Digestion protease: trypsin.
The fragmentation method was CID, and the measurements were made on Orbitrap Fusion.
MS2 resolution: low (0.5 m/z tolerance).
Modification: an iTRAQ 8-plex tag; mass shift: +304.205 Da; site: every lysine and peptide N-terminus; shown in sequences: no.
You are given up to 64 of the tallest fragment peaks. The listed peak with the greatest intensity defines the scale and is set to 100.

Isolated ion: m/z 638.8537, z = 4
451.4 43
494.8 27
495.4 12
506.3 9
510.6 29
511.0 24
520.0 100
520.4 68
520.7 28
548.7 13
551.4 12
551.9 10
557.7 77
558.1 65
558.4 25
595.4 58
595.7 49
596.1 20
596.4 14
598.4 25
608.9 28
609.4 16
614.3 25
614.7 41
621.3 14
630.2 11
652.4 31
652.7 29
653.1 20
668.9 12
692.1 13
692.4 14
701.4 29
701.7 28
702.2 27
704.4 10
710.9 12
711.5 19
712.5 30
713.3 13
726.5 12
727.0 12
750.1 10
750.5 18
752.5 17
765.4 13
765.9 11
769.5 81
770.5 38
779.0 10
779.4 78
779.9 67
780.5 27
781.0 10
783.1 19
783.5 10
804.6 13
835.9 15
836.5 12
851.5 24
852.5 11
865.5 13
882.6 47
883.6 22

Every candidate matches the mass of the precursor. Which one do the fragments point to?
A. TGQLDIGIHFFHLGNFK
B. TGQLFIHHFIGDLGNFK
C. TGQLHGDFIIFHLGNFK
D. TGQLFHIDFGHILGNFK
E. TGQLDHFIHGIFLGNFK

Select D (TGQLFHIDFGHILGNFK). Matched b and y ions by option: 13 for A, 16 for B, 15 for C, 22 for D and 15 for E.

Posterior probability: 99%
Fragment annotation:
451.4 y_1
598.4 y_2
712.5 y_3
769.5 y_4
882.6 y_5
595.4 y_8 2+
668.9 y_9 2+
726.5 y_10 2+
783.1 y_11 2+
704.4 b_4
779.4 b_11 2+
520.4 b_11 3+
614.7 b_14 3+
851.5 b_5 or y_12 2+
713.3 y_3 M+1
770.5 y_4 M+1
883.6 y_5 M+1